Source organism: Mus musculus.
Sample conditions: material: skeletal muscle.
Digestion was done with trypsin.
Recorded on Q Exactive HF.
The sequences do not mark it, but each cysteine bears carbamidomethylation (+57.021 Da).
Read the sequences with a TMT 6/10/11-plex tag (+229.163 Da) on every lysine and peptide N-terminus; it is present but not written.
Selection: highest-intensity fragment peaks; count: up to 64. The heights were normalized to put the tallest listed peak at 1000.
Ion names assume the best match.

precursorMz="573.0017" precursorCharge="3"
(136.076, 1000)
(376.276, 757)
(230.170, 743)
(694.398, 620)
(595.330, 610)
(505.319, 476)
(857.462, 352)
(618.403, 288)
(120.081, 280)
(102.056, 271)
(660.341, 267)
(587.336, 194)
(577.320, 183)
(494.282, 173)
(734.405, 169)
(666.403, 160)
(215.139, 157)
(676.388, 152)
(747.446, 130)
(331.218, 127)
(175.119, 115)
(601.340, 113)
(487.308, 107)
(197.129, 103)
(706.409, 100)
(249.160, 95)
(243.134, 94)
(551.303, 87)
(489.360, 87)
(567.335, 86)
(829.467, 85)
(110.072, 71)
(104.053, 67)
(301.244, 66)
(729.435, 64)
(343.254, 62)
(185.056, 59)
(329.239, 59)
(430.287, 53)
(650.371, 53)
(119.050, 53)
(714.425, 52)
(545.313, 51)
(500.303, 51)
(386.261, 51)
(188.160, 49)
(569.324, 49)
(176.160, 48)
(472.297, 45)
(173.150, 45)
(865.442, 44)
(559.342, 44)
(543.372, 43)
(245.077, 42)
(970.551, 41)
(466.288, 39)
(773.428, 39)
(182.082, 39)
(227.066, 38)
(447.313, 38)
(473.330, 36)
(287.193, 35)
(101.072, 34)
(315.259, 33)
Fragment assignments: 102.056 (imm. E), 136.076 (imm. Y), 215.139 (internal-LE-CO), 230.170 (cleaved tag), 243.134 (internal-LE), 331.218 (b1), 376.276 (y1), 466.288 (a2), 487.308 (y2-H2O), 494.282 (b2), 505.319 (y2), 567.335 (a3), 577.320 (b3-H2O), 595.330 (b3), 618.403 (y3), 666.403 (a4), 676.388 (b4-H2O), 694.398 (b4), 729.435 (y4-H2O), 747.446 (y4), 829.467 (a5), 857.462 (b5), 970.551 (b6)
Rank 1: TYTVYLELEK
Reliability: 99%
Calculated monoisotopic mass: 1715.9751 Da
Share of listed intensity explained: 69%
Protein match: Tyrosine--tRNA ligase, cytoplasmic (Yars1, Q91WQ3)
Measured neutral mass: 1715.983 Da
Residues whose order the peaks leave open: none